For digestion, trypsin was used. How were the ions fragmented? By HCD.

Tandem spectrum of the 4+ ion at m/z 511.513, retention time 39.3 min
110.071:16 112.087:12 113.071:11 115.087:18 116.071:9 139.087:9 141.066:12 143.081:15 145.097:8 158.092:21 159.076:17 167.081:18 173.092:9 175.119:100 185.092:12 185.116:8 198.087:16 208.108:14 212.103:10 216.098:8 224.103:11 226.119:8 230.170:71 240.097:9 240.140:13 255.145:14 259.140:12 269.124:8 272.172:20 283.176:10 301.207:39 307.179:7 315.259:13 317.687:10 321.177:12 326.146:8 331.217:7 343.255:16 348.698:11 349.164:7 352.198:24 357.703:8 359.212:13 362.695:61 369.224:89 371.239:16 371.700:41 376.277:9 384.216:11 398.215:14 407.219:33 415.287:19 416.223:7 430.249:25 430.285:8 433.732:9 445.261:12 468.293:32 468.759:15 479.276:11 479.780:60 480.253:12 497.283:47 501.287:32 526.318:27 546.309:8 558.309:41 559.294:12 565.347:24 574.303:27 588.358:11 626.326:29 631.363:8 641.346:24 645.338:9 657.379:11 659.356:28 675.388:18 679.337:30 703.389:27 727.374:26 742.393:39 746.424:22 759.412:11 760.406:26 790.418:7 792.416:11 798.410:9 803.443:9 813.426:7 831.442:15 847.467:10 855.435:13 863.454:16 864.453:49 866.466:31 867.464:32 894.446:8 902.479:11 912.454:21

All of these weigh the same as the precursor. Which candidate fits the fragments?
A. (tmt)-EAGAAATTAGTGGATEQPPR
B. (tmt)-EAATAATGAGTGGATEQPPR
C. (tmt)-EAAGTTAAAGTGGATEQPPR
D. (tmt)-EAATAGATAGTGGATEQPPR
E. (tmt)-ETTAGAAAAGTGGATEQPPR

Answer: C
Matched b and y ions per candidate: 14 for A, 14 for B, 18 for C, 14 for D and 14 for E.

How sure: firm, 99%
Annotated peaks: immonium R-17 112.087, y1-17 158.092, y1 175.119, y3^2+ 185.116, internal GTG-18 198.087, internal GTG 216.098, tag ion 230.170, y2-17 255.145, y2 272.172, a1 331.217, y3-17 352.198, b1 359.212, y3 369.224, b2 430.249, y4-18 479.276, y4-17 480.253, y4 497.283, b3 501.287, b4 558.309, y5 626.326, a5 631.363, b5-18 641.346, b5 659.356, y6 727.374, b6-18 742.393, b6 760.406, y7 798.410, a7 803.443, b7-18 813.426, b7 831.442, y8 855.435, y9-18 894.446, b8 902.479, y9 912.454